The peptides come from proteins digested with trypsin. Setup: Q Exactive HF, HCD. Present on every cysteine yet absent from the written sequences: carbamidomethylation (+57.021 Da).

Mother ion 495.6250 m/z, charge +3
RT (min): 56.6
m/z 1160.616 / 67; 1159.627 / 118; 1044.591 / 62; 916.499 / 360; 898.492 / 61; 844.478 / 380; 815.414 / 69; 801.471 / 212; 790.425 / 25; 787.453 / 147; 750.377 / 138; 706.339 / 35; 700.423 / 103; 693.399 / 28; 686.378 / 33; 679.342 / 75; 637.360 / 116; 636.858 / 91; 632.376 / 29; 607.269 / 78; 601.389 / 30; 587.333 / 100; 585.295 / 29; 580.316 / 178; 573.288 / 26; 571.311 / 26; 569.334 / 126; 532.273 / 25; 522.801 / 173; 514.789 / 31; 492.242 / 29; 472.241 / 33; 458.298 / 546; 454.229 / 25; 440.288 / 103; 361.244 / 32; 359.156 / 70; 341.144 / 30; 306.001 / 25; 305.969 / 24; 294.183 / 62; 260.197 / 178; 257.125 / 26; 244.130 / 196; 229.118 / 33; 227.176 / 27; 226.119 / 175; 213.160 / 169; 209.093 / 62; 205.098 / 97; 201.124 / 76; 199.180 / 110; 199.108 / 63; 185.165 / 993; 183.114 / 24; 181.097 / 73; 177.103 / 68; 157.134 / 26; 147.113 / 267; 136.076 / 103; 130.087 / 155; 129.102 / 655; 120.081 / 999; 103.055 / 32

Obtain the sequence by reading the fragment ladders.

Given a precursor m/z of 495.6250 and a charge of 3+, the neutral mass equals 1483.853 Da.

y ladder from the C-terminus, baseline water + proton = 19.018:
y1 147.113: +128.095 = K
y2 260.197: +113.084 = L/I
y3 361.244: +101.047 = T
y4 458.298: +97.054 = P
y5 587.333: +129.035 = E
y6 700.423: +113.090 = L/I
y7 801.471: +101.048 = T
y8 916.499: +115.028 = D
y9 1044.591: +128.092 = K
y10 1159.627: +115.036 = D
Beyond the last y ion, up to the whole peptide (MH+): 325.23 = residues not identified by this step

That gives <gap 325.23>DKDTLEPTLK; these steps do not settle the rest. L stands for leucine or isoleucine, which have the same mass.

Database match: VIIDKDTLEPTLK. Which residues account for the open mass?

The gap of 325.23 is VII, calculated 325.237.
Peptide mass: 1483.850 Da (calculated).

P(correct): 0.99
Peak identities:
m/z 129.102: y1-H2O
m/z 130.087: y1-NH3
m/z 147.113: y1
m/z 181.097: internal-PT-H2O
m/z 185.165: a2
m/z 199.108: internal-PT
m/z 199.180: internal-II-CO
m/z 201.124: internal-ID-CO
m/z 213.160: b2
m/z 227.176: internal-II
m/z 229.118: internal-ID
m/z 244.130: internal-DK
m/z 260.197: y2
m/z 359.156: internal-DKD
m/z 361.244: y3
m/z 440.288: y4-H2O
m/z 458.298: y4
m/z 472.241: internal-IDKD
m/z 522.801: y9²⁺
m/z 569.334: y5-H2O
m/z 571.311: y10-H2O²⁺
m/z 580.316: y10²⁺
m/z 587.333: y5
m/z 636.858: y11²⁺
m/z 637.360: y11²⁺ M+1
m/z 693.399: y12²⁺
m/z 700.423: y6
m/z 801.471: y7
m/z 898.492: y8-H2O
m/z 916.499: y8
m/z 1044.591: y9
m/z 1159.627: y10